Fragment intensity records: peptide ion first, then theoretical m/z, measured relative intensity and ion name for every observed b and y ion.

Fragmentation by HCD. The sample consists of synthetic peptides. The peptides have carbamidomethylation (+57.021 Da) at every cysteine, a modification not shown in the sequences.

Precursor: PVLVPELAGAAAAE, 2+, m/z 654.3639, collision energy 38
148.060 959 y_1
197.128 649 b_2
219.098 759 y_2
290.135 80 y_3
310.213 999 b_3
361.172 30 y_4
409.281 509 b_4
506.334 20 b_5
635.376 330 b_6
748.460 220 b_7
819.497 50 b_8
876.519 420 b_9
947.556 170 b_10
1018.593 50 b_11

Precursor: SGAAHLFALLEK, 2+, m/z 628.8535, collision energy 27
145.061 70 b_2
147.113 480 y_1
216.098 430 b_3
276.155 410 y_2
287.135 140 b_4
389.239 270 y_3
424.194 480 b_5
434.737 50 b_9++
485.790 999 y_8++
491.279 30 b_10++
502.324 130 y_4
521.308 470 y_9++
537.278 500 b_6
556.827 330 y_10++
573.361 200 y_5
585.338 190 y_11++
684.346 210 b_7
720.429 659 y_6
755.383 400 b_8
833.513 849 y_7
868.468 769 b_9
970.572 599 y_8
981.552 460 b_10
1041.609 120 y_9
1110.594 460 b_11

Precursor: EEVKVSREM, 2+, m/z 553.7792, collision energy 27
150.058 30 y_1
259.092 480 b_2
358.161 110 b_3
375.202 240 y_6++
414.732 60 b_7++
424.737 659 y_7++
435.202 50 y_3
479.254 260 b_8++
486.256 30 b_4
489.258 160 y_8++
522.234 679 y_4
585.324 110 b_5
621.302 999 y_5
672.356 20 b_6
749.397 759 y_6
828.457 20 b_7
848.466 340 y_7
957.500 20 b_8

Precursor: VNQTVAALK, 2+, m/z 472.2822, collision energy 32
147.113 330 y_1
214.119 529 b_2
251.173 10 y_5++
260.197 330 y_2
331.234 340 y_3
342.177 90 b_3
365.727 30 y_7++
402.271 709 y_4
422.748 40 y_8++
443.225 40 b_4
501.340 539 y_5
602.387 999 y_6
684.367 10 b_7
730.446 689 y_7
844.489 579 y_8

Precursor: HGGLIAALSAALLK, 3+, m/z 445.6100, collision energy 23
147.113 30 y_1
239.642 10 b_5++
260.197 40 y_2
275.161 180 b_6++
301.697 60 y_6++
310.679 250 b_7++
358.239 190 y_7++
365.193 170 b_4
367.221 90 b_8++
373.281 30 y_3
393.758 30 y_8++
410.737 70 b_9++
429.276 30 y_9++
444.318 110 y_4
446.256 30 b_10++
478.277 370 b_5
481.775 30 b_11++
515.355 230 y_5
549.314 579 b_6
602.387 999 y_6
620.352 799 b_7
715.471 390 y_7
733.436 60 b_8
786.508 180 y_8
857.545 60 y_9
962.542 10 b_11

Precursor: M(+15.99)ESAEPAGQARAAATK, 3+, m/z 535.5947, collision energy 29
147.113 60 y_1
248.160 40 y_2
277.085 210 b_2
319.198 10 y_3
364.117 70 b_3
435.154 30 b_4
437.249 30 y_9++
472.767 30 y_10++
521.294 999 y_11++
564.197 40 b_5
585.815 170 y_12++
621.333 270 y_13++
664.849 809 y_14++
688.410 20 y_7
729.371 130 y_15++
873.490 20 y_9
944.527 20 y_10
1041.580 70 y_11

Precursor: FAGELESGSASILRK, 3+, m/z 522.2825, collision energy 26
219.113 180 b_2
276.134 30 b_3
405.177 20 b_4
459.772 50 y_9++
524.293 90 y_10++
529.382 20 y_4
580.835 200 y_11++
616.414 50 y_5
645.357 50 y_12++
673.867 999 y_13++
687.451 30 y_6
709.386 360 y_14++
774.483 20 y_7
831.505 40 y_8
918.537 70 y_9
1047.579 20 y_10

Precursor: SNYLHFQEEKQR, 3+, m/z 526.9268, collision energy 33
175.119 80 y_1
202.082 440 b_2
216.140 20 y_3++
280.661 40 y_4++
303.178 90 y_2
365.146 110 b_3
381.682 10 b_6++
409.212 30 y_6++
431.272 130 y_3
478.230 10 b_4
482.746 190 y_7++
551.275 999 y_8++
560.315 110 y_4
607.817 340 y_9++
615.289 20 b_5
689.358 509 y_5
746.371 90 y_11++
762.357 20 b_6
817.416 150 y_6
964.485 240 y_7
1101.544 40 y_8

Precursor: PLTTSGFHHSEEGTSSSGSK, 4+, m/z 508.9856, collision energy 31
147.113 270 y_1
211.144 440 b_2
233.119 70 y_5++
234.145 110 y_2
276.635 70 y_6++
291.166 220 y_3
312.192 110 b_3
378.198 470 y_4
398.856 90 b_11+++
441.870 130 b_12+++
460.877 140 b_13+++
465.230 699 y_5
489.743 90 b_9++
533.259 50 b_10++
552.262 999 y_6
597.781 220 b_11++
653.310 390 y_7
662.302 220 b_12++
665.287 40 y_13++
690.813 300 b_13++
704.361 80 b_7
710.332 210 y_8
741.336 50 b_14++
810.848 60 y_16++
839.374 90 y_9
841.420 60 b_8
861.372 40 y_17++
1055.449 40 y_11